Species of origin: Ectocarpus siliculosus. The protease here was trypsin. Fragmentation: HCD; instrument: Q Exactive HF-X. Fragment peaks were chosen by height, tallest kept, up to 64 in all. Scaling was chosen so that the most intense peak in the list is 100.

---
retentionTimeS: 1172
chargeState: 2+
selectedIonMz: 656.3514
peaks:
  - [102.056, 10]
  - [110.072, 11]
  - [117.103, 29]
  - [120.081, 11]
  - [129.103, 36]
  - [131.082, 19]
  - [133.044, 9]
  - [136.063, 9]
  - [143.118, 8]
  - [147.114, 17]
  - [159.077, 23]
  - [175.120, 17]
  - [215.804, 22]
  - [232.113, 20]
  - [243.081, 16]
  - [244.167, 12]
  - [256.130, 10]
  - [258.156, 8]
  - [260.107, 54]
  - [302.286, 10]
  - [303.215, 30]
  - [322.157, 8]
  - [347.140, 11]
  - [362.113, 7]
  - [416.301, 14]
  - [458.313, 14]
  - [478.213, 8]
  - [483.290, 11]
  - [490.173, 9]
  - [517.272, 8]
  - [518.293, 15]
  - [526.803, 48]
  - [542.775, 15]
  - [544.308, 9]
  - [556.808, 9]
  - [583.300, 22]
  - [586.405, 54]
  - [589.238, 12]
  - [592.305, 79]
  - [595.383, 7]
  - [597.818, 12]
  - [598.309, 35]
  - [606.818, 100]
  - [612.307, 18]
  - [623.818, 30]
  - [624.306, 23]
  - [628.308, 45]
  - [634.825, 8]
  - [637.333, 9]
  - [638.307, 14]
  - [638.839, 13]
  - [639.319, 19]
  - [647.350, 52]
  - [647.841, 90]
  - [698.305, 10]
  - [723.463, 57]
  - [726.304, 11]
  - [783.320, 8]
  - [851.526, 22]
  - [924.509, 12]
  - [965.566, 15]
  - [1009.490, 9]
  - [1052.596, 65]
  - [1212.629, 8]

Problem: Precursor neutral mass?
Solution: It is 1310.688 Da, since (m/z − 1.00728) × 2 gives that value.

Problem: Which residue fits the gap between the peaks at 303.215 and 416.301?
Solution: Gap of 113.086 observed, consistent with residue mass 113.084 for leucine or isoleucine (L/I).

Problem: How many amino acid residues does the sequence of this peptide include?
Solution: It contains 11 residues.

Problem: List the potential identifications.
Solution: {"VC[+57.0215]SNQHGLIRK": "near certain"}

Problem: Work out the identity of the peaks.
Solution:
606.818: y10++
647.841: precursor-NH3++
1052.596: y9
723.463: y6
586.405: y5
260.107: b2
647.350: precursor-H2O++
526.803: y9++
129.103: y1-H2O
598.309: y10-NH3++
303.215: y2
583.300: b10++
851.526: y7
232.113: a2
147.114: y1
965.566: y8
518.293: y9-NH3++
416.301: y3
597.818: y10-H2O++
589.238: b5
726.304: b6
110.072: imm(H)
347.140: b3
483.290: y8++
698.305: a6
490.173: internal C[+57.0215]SNQ
133.044: imm(C(cam))
1009.490: b9
1212.629: y10
783.320: b7
362.113: internal C[+57.0215]SN